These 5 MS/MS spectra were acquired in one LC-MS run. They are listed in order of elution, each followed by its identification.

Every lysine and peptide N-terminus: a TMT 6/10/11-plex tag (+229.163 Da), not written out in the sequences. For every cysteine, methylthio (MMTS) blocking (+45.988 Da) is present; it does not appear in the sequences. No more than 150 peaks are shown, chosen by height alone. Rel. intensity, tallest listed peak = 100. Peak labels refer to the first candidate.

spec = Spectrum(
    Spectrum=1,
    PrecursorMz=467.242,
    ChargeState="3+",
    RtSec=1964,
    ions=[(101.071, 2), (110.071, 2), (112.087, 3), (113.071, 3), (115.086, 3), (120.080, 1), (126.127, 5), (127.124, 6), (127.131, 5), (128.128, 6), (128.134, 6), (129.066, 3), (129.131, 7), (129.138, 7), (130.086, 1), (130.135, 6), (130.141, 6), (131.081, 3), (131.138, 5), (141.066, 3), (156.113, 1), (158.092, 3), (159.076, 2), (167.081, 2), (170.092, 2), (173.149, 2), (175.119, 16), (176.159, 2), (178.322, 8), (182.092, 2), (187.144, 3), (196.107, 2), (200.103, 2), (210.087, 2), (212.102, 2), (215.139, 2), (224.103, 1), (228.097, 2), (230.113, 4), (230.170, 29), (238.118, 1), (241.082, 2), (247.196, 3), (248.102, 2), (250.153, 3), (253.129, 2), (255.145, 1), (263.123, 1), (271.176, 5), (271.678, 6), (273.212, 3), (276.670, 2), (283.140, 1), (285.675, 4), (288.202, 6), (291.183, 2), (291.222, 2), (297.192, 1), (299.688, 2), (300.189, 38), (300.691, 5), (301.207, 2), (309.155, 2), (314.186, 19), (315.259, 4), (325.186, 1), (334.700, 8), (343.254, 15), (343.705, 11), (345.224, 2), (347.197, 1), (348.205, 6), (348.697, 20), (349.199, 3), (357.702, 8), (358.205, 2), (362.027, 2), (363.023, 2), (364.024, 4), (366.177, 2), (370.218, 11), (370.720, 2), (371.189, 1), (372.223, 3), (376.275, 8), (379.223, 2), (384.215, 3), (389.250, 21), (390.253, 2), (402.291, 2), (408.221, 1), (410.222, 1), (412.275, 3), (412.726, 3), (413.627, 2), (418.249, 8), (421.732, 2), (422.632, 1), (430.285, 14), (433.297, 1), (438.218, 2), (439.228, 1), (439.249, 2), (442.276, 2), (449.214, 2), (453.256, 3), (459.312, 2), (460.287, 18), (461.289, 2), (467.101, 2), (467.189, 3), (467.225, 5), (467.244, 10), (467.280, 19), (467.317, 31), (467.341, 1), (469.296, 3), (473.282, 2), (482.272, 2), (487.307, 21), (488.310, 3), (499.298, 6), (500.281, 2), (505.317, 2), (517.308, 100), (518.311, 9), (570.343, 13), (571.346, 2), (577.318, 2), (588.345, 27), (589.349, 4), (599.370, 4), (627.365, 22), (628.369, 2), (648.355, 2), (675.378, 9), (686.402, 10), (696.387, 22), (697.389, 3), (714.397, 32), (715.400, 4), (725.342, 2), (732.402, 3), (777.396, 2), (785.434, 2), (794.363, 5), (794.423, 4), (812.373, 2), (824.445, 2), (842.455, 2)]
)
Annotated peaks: 175.12 y1; 288.20 y2; 389.25 y3; 460.29 y4; 517.31 y5; 588.35 y6; 675.38 y7; 732.40 y8; 343.25 b1; 430.29 b2; 487.31 b3; 725.34 b5; 812.37 b6; 158.09 y1-NH3; 271.18 y2-NH3; 372.22 y3-NH3; 442.28 y4-H2O; 499.30 y5-H2O; 500.28 y5-NH3; 250.15 y5-H2O++; 408.22 y9-H3PO4++; 412.28 b2-H2O; 469.30 b3-H2O; 570.34 b4-H3PO4; 627.37 b5-H3PO4; 714.40 b6-H3PO4; 794.36 b6-H2O; 785.43 b7-H3PO4; 842.46 b8-H3PO4; 315.26 a1; 402.29 a2; 459.31 a3; 467.24 precursor+++; 101.07 internal-AG-CO; 129.07 internal-AG; 131.08 internal-SA-CO; 141.07 internal-SA-H2O; 159.08 internal-SA; 187.14 internal-TI-CO; 200.10 internal-AGA; 212.10 internal-GAT-H2O; 215.14 internal-TI; 230.11 internal-GAT; 112.09 immonium R-NH3; 230.17 cleaved tag; 126.13 reporter ion; 127.12 reporter ion; 127.13 reporter ion; 128.13 reporter ion; 128.13 reporter ion; 129.13 reporter ion; 129.14 reporter ion; 130.14 reporter ion; 130.14 reporter ion; 131.14 reporter ion; 390.25 y3 isotope; 461.29 y4 isotope; 488.31 b3 isotope; 518.31 y5 isotope; 571.35 b4-H3PO4 isotope; 589.35 y6 isotope; 628.37 b5-H3PO4 isotope; 715.40 b6-H3PO4 isotope
Peptide: LSGT(ph)GSAGATIR
P(correct): 98%
Molecular formula: C52[13C]4H100N16[15N]O22P | Source protein: Phosphoglucomutase-1 (Pgm1, Q9D0F9) | Location: 504-515 | Organism: Mus musculus | Precursor neutral mass: 1398.704 Da

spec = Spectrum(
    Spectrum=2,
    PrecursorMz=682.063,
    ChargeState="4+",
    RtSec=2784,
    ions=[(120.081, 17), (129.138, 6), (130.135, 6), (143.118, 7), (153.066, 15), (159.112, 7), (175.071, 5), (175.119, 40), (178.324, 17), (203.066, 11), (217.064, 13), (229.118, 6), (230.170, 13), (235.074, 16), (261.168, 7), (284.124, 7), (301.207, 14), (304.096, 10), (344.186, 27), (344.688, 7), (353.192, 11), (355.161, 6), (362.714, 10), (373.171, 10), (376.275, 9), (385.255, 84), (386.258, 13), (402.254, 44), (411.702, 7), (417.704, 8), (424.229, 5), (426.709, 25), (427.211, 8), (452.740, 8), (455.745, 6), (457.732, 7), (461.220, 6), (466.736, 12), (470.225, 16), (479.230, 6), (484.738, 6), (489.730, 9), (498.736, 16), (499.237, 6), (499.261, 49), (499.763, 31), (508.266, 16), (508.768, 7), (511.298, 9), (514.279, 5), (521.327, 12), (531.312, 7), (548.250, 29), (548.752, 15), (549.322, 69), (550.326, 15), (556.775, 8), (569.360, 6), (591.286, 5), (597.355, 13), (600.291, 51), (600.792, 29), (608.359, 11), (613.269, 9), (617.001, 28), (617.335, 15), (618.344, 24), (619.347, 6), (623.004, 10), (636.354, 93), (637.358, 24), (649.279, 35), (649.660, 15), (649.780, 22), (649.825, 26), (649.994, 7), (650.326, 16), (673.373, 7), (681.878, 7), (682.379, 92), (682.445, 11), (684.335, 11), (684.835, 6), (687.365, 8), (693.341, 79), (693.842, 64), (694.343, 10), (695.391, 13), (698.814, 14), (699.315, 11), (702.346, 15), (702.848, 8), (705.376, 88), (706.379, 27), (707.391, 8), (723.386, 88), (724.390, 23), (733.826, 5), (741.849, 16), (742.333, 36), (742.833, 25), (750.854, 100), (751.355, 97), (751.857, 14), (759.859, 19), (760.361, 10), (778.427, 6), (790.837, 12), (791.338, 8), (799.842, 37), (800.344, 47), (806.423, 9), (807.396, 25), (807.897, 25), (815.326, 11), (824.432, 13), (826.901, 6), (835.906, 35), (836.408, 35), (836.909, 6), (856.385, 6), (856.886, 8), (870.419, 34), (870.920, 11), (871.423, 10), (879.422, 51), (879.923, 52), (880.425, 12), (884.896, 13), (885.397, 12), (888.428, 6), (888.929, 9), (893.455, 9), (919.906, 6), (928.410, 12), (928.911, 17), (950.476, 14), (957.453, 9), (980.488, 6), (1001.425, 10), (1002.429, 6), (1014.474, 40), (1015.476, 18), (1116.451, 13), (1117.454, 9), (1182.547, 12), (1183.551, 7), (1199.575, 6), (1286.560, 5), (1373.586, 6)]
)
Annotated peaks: 175.12 y1; 385.26 y3; 411.70 y7++; 548.25 y10++; 649.28 y12++; 698.81 y13++; 742.33 y14++; 799.84 y15++; 856.39 y16++; 884.90 y17++; 928.41 y18++; 301.21 b1; 402.25 b2; 549.32 b3; 636.35 b4; 723.39 b5; 870.42 b6; 957.45 b7; 1014.47 b8; 511.30 y5-H3PO4; 362.71 y7-H3PO4++; 455.75 y9-H3PO4++; 499.26 y10-H3PO4++; 556.78 y11-H3PO4++; 1199.58 y12-H3PO4; 600.29 y12-H3PO4++; 649.83 y13-H3PO4++; 693.34 y14-H3PO4++; 750.85 y15-H3PO4++; 790.84 y15-H2O++; 807.40 y16-H3PO4++; 835.91 y17-H3PO4++; 879.42 y18-H3PO4++; 919.91 y18-NH3++; 531.31 b3-H2O; 618.34 b4-H2O; 705.38 b5-H2O; 806.42 b6-CH4SO; 893.46 b7-CH4SO; 950.48 b8-CH4SO; 521.33 a3; 608.36 a4; 695.39 a5; 175.07 internal-SS; 203.07 internal-DS; 217.06 internal-SM(ox)-H2O; 229.12 internal-LD; 235.07 internal-SM(ox); 373.17 internal-SGLD; 120.08 immonium F; 230.17 cleaved tag; 129.14 reporter ion; 130.14 reporter ion; 386.26 y3 isotope; 499.76 y10-H3PO4++ isotope; 548.75 y10++ isotope; 550.33 b3 isotope; 600.79 y12-H3PO4++ isotope; 619.35 b4-H2O isotope; 637.36 b4 isotope; 649.78 y12++ isotope; 650.33 y13-H3PO4++ isotope; 693.84 y14-H3PO4++ isotope; 694.34 y14-H3PO4++ 2nd isotope; 699.32 y13++ isotope; 706.38 b5-H2O isotope; 724.39 b5 isotope; 742.83 y14++ isotope; 751.36 y15-H3PO4++ isotope; 751.86 y15-H3PO4++ 2nd isotope; 791.34 y15-H2O++ isotope; 800.34 y15++ isotope; 807.90 y16-H3PO4++ isotope; 836.41 y17-H3PO4++ isotope; 836.91 y17-H3PO4++ 2nd isotope; 856.89 y16++ isotope; 871.42 b6 isotope; 879.92 y18-H3PO4++ isotope; 880.43 y18-H3PO4++ 2nd isotope; 885.40 y17++ isotope; 928.91 y18++ isotope; 1015.48 b8 isotope
Peptide: ATFSSM(ox)SGLDSVSDSGEGRGS(ph)PLR
P(correct): 99%
Molecular formula: C105[13C]4H179N31[15N]O45PS | Source protein: LIM domain only 7 (Lmo7, A0AAQ4VMW3) | Location: 1000-1023 | Organism: Mus musculus | Precursor neutral mass: 2724.223 Da

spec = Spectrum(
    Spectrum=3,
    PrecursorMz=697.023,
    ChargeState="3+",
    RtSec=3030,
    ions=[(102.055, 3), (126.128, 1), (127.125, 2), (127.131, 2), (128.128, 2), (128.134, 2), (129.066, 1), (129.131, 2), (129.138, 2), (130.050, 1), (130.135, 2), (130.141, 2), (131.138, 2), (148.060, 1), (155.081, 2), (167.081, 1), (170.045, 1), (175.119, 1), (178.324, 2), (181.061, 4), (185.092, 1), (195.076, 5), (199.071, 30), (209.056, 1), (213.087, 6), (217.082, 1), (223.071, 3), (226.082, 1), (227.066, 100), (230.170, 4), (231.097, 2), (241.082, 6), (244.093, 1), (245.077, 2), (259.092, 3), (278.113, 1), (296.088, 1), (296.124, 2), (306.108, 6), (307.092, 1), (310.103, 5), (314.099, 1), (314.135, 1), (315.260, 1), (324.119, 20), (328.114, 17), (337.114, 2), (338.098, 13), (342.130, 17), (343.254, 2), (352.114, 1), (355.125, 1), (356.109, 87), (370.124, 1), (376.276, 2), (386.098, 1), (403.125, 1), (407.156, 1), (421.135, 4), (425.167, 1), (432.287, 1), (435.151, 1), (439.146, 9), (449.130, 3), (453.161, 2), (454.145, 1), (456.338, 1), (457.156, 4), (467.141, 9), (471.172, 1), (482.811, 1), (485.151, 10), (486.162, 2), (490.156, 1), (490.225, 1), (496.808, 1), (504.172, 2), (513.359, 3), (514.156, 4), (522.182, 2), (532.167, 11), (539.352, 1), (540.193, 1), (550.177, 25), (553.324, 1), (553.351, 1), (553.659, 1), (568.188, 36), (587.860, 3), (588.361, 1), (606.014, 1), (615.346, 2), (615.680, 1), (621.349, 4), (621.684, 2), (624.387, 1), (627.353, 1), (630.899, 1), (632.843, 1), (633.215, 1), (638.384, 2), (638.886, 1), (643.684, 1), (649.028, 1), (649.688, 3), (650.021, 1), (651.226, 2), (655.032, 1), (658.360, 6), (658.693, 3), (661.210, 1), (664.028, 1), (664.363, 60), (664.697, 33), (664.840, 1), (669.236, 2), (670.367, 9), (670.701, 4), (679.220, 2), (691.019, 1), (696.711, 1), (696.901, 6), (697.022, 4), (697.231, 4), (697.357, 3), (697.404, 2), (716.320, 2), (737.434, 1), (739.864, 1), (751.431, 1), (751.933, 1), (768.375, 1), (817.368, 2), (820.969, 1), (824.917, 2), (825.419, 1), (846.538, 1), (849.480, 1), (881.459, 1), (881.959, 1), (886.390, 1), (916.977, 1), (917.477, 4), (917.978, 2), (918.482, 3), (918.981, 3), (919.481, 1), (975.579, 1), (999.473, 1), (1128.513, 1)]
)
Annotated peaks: 148.06 y1; 490.23 y4; 716.32 y6; 817.37 y7; 343.25 b1; 456.34 b2; 513.36 b3; 432.29 b6++; 496.81 b7++; 553.35 b8++; 130.05 y1-H2O; 259.09 y2-H2O; 886.39 y8-H3PO4; 999.47 y9-H3PO4; 1128.51 y10-H3PO4; 739.86 y13-H3PO4++; 768.38 y14-H3PO4++; 824.92 y15-H3PO4++; 846.54 b6-NH3; 975.58 b7-NH3; 587.86 b9-H3PO4++; 638.38 b10-H3PO4++; 751.43 b12-H3PO4++; 315.26 a1; 664.36 precursor-H3PO4+++; 691.02 precursor-H2O+++; 697.02 precursor+++; 102.06 immonium E; 230.17 cleaved tag; 126.13 reporter ion; 127.13 reporter ion; 127.13 reporter ion; 128.13 reporter ion; 128.13 reporter ion; 129.13 reporter ion; 129.14 reporter ion; 130.14 reporter ion; 130.14 reporter ion; 131.14 reporter ion; 588.36 b9-H3PO4++ isotope; 638.89 b10-H3PO4++ isotope; 664.70 precursor-H3PO4+++ isotope; 697.36 precursor+++ isotope; 751.93 b12-H3PO4++ isotope; 825.42 y15-H3PO4++ isotope
Peptide: LLGPPRELS(ph)TPERGEE
P(correct): 90%
Molecular formula: C84[13C]4H147N23[15N]O32P | Source protein: Testis-expressed protein 264 homolog (Tex264, E9Q137) | Location: 294-309 | Organism: Mus musculus | Precursor neutral mass: 2088.047 Da

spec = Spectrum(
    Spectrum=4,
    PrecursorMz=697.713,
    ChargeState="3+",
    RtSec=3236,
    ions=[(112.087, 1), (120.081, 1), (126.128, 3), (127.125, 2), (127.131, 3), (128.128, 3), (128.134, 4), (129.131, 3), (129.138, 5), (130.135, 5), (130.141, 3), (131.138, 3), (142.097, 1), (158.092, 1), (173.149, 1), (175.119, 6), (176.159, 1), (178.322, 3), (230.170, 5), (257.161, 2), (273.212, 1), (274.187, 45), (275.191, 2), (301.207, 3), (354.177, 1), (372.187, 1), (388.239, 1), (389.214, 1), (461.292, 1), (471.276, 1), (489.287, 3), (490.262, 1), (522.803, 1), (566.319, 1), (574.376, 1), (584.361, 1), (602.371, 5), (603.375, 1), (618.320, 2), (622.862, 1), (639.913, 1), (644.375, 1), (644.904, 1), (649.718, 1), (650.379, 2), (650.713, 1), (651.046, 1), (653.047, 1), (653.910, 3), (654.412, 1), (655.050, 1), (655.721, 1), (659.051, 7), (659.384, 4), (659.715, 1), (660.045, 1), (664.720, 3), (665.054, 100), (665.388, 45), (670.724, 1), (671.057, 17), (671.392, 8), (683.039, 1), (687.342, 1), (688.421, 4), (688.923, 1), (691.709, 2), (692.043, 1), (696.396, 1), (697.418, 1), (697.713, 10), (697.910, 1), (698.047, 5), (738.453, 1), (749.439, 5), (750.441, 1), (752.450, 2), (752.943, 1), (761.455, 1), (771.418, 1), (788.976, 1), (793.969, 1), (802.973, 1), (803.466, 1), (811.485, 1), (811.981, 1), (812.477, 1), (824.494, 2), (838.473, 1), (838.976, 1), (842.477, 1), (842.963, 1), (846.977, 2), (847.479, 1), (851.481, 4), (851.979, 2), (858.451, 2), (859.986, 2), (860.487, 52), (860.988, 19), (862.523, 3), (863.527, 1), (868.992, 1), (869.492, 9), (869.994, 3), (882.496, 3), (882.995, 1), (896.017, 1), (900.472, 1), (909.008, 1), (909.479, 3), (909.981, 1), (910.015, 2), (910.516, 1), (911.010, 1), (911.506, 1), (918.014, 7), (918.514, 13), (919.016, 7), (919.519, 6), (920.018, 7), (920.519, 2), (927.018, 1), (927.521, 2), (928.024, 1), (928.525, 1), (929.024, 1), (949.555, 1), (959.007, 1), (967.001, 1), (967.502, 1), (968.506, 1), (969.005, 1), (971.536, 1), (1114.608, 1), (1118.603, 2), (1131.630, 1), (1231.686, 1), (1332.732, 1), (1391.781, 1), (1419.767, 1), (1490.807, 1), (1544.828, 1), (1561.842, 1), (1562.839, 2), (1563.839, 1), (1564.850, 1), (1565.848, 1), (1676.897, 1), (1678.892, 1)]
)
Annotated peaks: 175.12 y1; 274.19 y2; 389.21 y3; 490.26 y4; 618.32 y5; 301.21 b1; 388.24 b2; 489.29 b3; 602.37 b4; 749.44 b5; 862.52 b6; 949.56 b7; 653.91 b8++; 909.48 b12++; 959.01 b13++; 158.09 y1-NH3; 257.16 y2-NH3; 372.19 y3-NH3; 687.34 y6-H3PO4; 522.80 y7-H3PO4++; 1131.63 y8-H3PO4; 566.32 y8-H3PO4++; 622.86 y9-H3PO4++; 1391.78 y10-H3PO4; 752.94 y11-H3PO4++; 846.98 y13-H3PO4++; 471.28 b3-H2O; 584.36 b4-H2O; 644.90 b8-H2O++; 688.42 b9-H3PO4++; 752.45 b10-H3PO4++; 802.97 b11-H3PO4++; 842.96 b11-H2O++; 860.49 b12-H3PO4++; 900.47 b12-H2O++; 910.02 b13-H3PO4++; 273.21 a1; 461.29 a3; 574.38 a4; 665.05 precursor-H3PO4+++; 691.71 precursor-H2O+++; 697.71 precursor+++; 112.09 immonium R-NH3; 120.08 immonium F; 230.17 cleaved tag; 126.13 reporter ion; 127.13 reporter ion; 127.13 reporter ion; 128.13 reporter ion; 128.13 reporter ion; 129.13 reporter ion; 129.14 reporter ion; 130.14 reporter ion; 130.14 reporter ion; 131.14 reporter ion; 275.19 y2 isotope; 603.38 b4 isotope; 654.41 b8++ isotope; 665.39 precursor-H3PO4+++ isotope; 688.92 b9-H3PO4++ isotope; 692.04 precursor-H2O+++ isotope; 698.05 precursor+++ isotope; 750.44 b5 isotope; 847.48 y13-H3PO4++ isotope; 860.99 b12-H3PO4++ isotope; 863.53 b6 isotope; 909.98 b12++ isotope; 910.52 b13-H3PO4++ isotope; 911.01 b13-H3PO4++ 2nd isotope; 911.51 b13-H3PO4++ 3rd isotope
Peptide: ASTIFLSKS(ph)QTDVR
P(correct): 99%
Molecular formula: C83[13C]8H154N21[15N]2O30P | Precursor neutral mass: 2090.117 Da

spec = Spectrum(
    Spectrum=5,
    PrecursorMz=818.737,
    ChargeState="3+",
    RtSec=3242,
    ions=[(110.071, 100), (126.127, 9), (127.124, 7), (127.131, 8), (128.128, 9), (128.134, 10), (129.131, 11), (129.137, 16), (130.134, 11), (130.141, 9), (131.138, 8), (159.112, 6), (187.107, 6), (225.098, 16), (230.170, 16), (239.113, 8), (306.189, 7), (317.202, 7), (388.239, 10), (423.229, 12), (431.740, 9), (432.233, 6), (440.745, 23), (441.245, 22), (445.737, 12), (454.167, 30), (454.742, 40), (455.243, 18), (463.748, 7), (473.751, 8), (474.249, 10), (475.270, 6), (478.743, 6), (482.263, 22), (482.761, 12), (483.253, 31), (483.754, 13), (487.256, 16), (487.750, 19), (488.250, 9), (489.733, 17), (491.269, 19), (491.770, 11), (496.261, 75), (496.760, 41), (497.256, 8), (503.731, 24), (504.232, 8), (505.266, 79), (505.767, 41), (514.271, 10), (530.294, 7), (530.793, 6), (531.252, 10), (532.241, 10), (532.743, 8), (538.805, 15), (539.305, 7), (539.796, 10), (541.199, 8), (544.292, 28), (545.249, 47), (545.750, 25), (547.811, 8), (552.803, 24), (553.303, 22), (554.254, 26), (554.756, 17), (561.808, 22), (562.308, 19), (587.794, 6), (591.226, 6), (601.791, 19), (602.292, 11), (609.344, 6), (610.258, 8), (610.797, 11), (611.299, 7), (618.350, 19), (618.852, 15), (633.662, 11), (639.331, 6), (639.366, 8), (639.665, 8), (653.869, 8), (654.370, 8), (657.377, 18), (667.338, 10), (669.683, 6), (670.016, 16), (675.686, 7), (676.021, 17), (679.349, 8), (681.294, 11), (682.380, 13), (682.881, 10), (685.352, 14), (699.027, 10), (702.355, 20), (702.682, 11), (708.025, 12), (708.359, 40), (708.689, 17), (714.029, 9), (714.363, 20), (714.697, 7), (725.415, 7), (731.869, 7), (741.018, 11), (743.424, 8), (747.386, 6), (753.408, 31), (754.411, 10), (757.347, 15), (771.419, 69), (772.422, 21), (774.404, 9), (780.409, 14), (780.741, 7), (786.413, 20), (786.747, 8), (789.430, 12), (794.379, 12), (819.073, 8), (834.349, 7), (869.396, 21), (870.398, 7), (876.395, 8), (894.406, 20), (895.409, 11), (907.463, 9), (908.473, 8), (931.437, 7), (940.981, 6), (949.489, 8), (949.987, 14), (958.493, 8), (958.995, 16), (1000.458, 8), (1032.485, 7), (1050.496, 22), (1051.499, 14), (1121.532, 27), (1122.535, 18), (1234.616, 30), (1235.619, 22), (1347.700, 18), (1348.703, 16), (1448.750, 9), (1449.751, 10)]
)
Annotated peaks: 757.35 y7; 894.41 y8; 1050.50 y10; 1121.53 y11; 1234.62 y12; 1347.70 y13; 1448.75 y14; 317.20 b1; 388.24 b2; 475.27 b3; 869.40 b6; 503.73 b7++; 554.25 b8++; 610.80 b9++; 667.34 b10++; 876.40 y8-H2O; 1032.49 y10-H2O; 544.29 b4-H3PO4; 657.38 b5-H3PO4; 771.42 b6-H3PO4; 454.74 b7-H3PO4++; 505.27 b8-H3PO4++; 545.25 b8-H2O++; 561.81 b9-H3PO4++; 601.79 b9-H2O++; 618.35 b10-H3PO4++; 653.87 b11-H3PO4++; 682.38 b12-H3PO4++; 958.49 b17-H3PO4++; 159.11 internal-SV-CO; 187.11 internal-SV; 225.10 internal-HS; 239.11 internal-HT; 454.17 internal-HSND; 110.07 immonium H; 230.17 cleaved tag; 126.13 reporter ion; 127.12 reporter ion; 127.13 reporter ion; 128.13 reporter ion; 128.13 reporter ion; 129.13 reporter ion; 129.14 reporter ion; 130.13 reporter ion; 130.14 reporter ion; 131.14 reporter ion; 455.24 b7-H3PO4++ isotope; 504.23 b7++ isotope; 505.77 b8-H3PO4++ isotope; 545.75 b8-H2O++ isotope; 554.76 b8++ isotope; 562.31 b9-H3PO4++ isotope; 602.29 b9-H2O++ isotope; 611.30 b9++ isotope; 618.85 b10-H3PO4++ isotope; 654.37 b11-H3PO4++ isotope; 682.88 b12-H3PO4++ isotope; 772.42 b6-H3PO4 isotope; 870.40 b6 isotope; 895.41 y8 isotope; 959.00 b17-H3PO4++ isotope; 1051.50 y10 isotope; 1122.54 y11 isotope; 1235.62 y12 isotope; 1348.70 y13 isotope; 1449.75 y14 isotope
Peptide: SASS(ph)LNHTILAGVHSNDHSVV
P(correct): 95%
Molecular formula: C98[13C]4H166N30[15N]O37P | Source protein: Lysophosphatidic acid receptor 1 (Lpar1, P61793) | Location: 344-364 | Organism: Mus musculus | Precursor neutral mass: 2453.189 Da

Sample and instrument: Species sampled: Mus musculus. Recorded for this sample: strain: C57BL/6J; material: quadriceps muscle; extract: TiO2 phosphopeptide enrichment (acetyl-lysine flow-through); sex: female; mixed groups: young, aged, aged + Corylin, pooled reference. Enzyme used for proteolysis: trypsin. Measured on Orbitrap Fusion Lumos.